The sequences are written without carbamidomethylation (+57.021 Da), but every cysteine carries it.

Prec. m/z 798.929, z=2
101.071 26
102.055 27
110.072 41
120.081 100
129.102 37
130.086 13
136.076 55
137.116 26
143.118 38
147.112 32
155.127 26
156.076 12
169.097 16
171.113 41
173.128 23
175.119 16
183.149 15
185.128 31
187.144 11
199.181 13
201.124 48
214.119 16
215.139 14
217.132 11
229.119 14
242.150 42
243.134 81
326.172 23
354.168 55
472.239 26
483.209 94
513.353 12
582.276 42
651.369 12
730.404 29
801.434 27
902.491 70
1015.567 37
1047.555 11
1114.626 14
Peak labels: y1 +K = 147.112, y6 = 730.404, y7 +A = 801.434, y8 +T = 902.491, y9 +L = 1015.567, y10 +V = 1114.626, b3 +[Gln->pyro-Glu]-QEL = 354.168, b4 +E = 483.209, b5 +V = 582.276, y1-H2O = 129.102, y1-NH3 = 130.086, a3 = 326.172, immonium Q = 101.071, immonium E = 102.055
Proposed peptide: [Gln->pyro-Glu]-QELEVLTANIQDLK (confidence 0.99)
Mods: cyclisation to pyroglutamate on the N-terminus
Monoisotopic mass: 1595.8407 Da
Intensity explained: 41%
Backbone bonds with an ion: 7 of 13
Protein match: Kinetochore protein Spc25 (SPC25, Q9HBM1)
Residues: 94-107
Observed mass: 1595.843 Da

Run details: Sample: Homo sapiens. Digestion protease: trypsin. Spectra were acquired by HCD fragmentation.